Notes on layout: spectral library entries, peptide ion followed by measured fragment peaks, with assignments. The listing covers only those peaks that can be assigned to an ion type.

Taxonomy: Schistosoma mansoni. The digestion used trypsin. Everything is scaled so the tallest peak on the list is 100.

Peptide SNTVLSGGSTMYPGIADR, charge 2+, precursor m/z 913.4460
-----
Masse 136.076 Int. 32 (imm Y)
Masse 155.082 Int. 7 (internal PG)
Masse 173.129 Int. 15 (internal TV-CO)
Masse 175.119 Int. 65 (y1)
Masse 183.113 Int. 8 (internal TV-H2O)
Masse 198.088 Int. 5 (internal NT-H2O)
Masse 201.124 Int. 24 (internal TV)
Masse 202.082 Int. 25 (b2)
Masse 216.098 Int. 11 (internal NT)
Masse 258.145 Int. 4 (internal LSG)
Masse 268.165 Int. 4 (internal PGI)
Masse 297.155 Int. 8 (internal NTV-H2O)
Masse 303.130 Int. 29 (b3)
Masse 315.167 Int. 12 (internal NTV)
Masse 357.179 Int. 4 (internal GIAD)
Masse 361.183 Int. 9 (y3)
Masse 384.188 Int. 22 (b4-H2O)
Masse 402.196 Int. 7 (b4)
Masse 454.230 Int. 4 (internal PGIAD)
Masse 611.312 Int. 17 (y6-NH3)
Masse 628.341 Int. 60 (y6)
Masse 791.403 Int. 25 (y7)
Masse 922.433 Int. 16 (y8)
Masse 1023.487 Int. 12 (y9)
Masse 1110.525 Int. 12 (y10)
Masse 1167.548 Int. 9 (y11)
Masse 1224.564 Int. 67 (y12)
Masse 1311.597 Int. 100 (y13)
Masse 1424.679 Int. 75 (y14)
-----
Certainty: very strong